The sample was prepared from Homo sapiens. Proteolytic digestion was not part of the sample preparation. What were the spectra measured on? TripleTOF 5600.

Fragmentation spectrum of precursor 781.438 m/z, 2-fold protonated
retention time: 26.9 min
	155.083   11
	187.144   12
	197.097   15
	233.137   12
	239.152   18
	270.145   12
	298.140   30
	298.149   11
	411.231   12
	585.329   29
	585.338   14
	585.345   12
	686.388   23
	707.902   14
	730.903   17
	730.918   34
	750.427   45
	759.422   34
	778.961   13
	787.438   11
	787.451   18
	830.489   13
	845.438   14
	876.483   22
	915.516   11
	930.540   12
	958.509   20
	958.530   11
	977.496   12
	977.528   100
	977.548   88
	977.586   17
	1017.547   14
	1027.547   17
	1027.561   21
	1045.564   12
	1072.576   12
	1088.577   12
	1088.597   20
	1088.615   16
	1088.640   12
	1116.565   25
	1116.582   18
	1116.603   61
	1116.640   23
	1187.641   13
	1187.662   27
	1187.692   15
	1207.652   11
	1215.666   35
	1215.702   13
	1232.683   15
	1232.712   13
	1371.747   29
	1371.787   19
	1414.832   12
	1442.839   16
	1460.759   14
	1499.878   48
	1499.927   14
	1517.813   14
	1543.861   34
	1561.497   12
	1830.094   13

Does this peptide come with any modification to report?
Yes (acetylation on the N-terminus).

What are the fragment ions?
y9 = 977.548, b5 = 585.338, b7 = 845.438, b8 = 958.530, b9 = 1045.564, b10 = 1116.603, b11 = 1215.666, b12 = 1371.787, b12++ = 686.388, b13 = 1442.839, b3-H2O = 298.140, b4-H2O = 411.231, b9-H2O = 1027.561, a8 = 930.540

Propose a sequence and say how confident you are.
#1 (+42.01)-TATLRPYLSAVRAT: 99%

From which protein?
Actin-related protein 2/3 complex subunit 4 (ARPC4, P59998), residues 2 to 15.

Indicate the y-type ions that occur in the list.
y9.

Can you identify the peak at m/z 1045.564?
The ion b9 accounts for m/z 1045.564: the first 9 residues (TATLRPYLS), charge 1+.

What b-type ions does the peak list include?
b5, b7, b8, b9, b10, b11, b12 and b13.